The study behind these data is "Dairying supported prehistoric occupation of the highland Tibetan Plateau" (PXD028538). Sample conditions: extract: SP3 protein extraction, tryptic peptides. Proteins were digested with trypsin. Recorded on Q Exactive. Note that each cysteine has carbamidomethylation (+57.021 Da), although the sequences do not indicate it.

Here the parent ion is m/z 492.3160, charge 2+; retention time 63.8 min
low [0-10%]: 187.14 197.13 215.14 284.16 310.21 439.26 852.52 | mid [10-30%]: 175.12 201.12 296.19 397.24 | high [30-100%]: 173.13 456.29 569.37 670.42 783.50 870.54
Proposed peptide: ISLTLPAIR
Match probability: 99%
Competing matches: nothing close
Modifications: none; Explained intensity: 98%; Stretches of unproven order: P6-I8
Peak labels: 175.12 is y1, 456.29 is y4, 569.37 is y5, 670.42 is y6, 783.50 is y7, 870.54 is y8, 201.12 is b2, 439.26 is y4-NH3, 852.52 is y8-H2O, 296.19 is b3-H2O, 397.24 is b4-H2O, 173.13 is a2, 187.14 is internal LT-CO, 197.13 is internal LT-H2O, 215.14 is internal LT